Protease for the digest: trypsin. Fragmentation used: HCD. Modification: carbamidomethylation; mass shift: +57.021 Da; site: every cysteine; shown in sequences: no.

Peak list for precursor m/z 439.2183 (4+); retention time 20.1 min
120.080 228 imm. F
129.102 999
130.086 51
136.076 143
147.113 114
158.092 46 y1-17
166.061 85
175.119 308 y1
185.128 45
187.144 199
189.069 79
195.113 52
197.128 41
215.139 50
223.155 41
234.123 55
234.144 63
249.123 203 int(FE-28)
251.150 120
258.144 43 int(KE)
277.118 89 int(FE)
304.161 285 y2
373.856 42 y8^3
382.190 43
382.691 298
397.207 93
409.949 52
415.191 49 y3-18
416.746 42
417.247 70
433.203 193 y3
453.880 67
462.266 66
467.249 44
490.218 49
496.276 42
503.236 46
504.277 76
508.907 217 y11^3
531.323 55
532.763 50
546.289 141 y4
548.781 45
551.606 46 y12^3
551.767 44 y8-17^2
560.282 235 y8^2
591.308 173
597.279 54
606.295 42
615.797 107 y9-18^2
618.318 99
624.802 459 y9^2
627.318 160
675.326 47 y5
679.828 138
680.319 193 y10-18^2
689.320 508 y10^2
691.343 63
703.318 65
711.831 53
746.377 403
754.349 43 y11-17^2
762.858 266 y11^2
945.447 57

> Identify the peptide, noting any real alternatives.
TKFEECRKEIEER
Conf.: 0.99

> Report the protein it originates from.
Ran-specific GTPase-activating protein (RANBP1, P43487), residues 153 to 165.

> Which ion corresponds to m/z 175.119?
m/z 175.119 is assigned as y1, that is, the last residue (R), charge 1+.